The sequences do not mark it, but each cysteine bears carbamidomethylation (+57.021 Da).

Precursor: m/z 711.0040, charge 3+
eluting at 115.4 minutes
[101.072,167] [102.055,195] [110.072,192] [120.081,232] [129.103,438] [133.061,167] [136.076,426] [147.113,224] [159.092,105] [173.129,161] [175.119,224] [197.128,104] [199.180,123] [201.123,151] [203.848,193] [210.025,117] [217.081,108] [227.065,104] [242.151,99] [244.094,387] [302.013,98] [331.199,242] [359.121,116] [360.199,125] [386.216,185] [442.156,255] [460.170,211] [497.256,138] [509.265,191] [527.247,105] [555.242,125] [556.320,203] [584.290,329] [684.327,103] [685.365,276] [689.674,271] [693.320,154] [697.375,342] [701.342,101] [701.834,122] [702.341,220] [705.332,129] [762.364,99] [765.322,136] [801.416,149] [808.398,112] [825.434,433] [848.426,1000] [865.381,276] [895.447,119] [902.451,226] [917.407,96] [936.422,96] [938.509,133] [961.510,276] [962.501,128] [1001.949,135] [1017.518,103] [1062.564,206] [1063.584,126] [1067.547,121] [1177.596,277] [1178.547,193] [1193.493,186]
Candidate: KMEGDLNEM[Oxidation]EIQLSHANR - secure, 98%
Modifications: oxidation on M9
Calculated mass: 2129.9834 Da
Matched intensity: 25%
Precursor neutral mass: 2129.990 Da
Peaks accounted for:
y7: 825.43
y6: 697.38
y5: 584.29
y1: 175.12
imm E: 102.06
imm H: 110.07
b10: 1193.49
imm Q: 101.07
y4: 497.26
y17^2+: 1001.95
y8: 938.51
precursor-17^3+: 705.33
y3: 360.20
y9: 1067.55
y7-17: 808.40
b8: 917.41
y16^2+: 936.42

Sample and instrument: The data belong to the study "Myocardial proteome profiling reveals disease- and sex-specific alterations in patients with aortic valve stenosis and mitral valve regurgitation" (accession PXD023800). The sample under study is from Homo sapiens. Sample details: run type: pooled QC; method: Q Exactive HF-X, label-free data-dependent acquisition, unfractionated. Digestion protease: trypsin. Acquired with HCD fragmentation.